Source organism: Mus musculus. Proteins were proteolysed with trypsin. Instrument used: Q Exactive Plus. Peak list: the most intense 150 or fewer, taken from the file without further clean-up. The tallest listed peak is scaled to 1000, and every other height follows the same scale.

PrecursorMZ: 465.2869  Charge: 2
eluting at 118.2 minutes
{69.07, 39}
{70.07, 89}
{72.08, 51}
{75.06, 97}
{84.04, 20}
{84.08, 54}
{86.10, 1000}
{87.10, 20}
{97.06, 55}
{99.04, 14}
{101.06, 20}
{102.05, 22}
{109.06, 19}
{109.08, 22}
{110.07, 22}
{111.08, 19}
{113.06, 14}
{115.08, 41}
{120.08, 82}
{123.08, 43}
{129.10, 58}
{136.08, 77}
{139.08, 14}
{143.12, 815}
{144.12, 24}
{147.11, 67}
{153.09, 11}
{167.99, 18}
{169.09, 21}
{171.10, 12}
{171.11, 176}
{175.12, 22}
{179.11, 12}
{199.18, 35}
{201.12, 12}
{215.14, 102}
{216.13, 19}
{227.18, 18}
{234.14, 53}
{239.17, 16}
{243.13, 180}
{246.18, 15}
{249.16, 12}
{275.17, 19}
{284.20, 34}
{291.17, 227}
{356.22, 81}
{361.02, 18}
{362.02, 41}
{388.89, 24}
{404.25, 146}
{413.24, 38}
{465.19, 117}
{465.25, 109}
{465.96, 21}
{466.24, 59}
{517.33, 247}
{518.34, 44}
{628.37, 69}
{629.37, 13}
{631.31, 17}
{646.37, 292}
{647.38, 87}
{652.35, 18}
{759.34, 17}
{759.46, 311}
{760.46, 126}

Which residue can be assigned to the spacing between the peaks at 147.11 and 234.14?
Observed 87.03, residue mass 87.03, matched to serine (S).

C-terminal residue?
Residue: lysine (K).

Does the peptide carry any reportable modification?
None to report.

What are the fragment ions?
147.11 (y1+ +K), 234.14 (y2+ +S), 291.17 (y3+ +G), 404.25 (y4+ +L), 517.33 (y5+ +L), 646.37 (y6+ +E), 759.46 (y7+ +I), 171.11 (b2+ +GI), 284.20 (b3+ +I), 413.24 (b4+ +E), 129.10 (y1-H2O+), 216.13 (y2-H2O+), 628.37 (y6-H2O+), 143.12 (a2+), 199.18 (II-CO internal), 215.14 (IE-CO internal), 227.18 (II internal), 243.13 (IE internal), 356.22 (IIE internal), 84.04 (imm. E-H2O), 84.08 (imm. K-NH3), 86.10 (imm. L/I), 102.05 (imm. E), 87.10 (imm. L/I M+1), 144.12 (a2+ M+1), 518.34 (y5+ M+1), 629.37 (y6-H2O+ M+1), 647.38 (y6+ M+1), 760.46 (y7+ M+1)

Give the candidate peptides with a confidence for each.
GIIELLGSK
P(correct): 0.99
Alternative assignments: none close

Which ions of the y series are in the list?
y1, y2, y3, y4, y5, y6 and y7.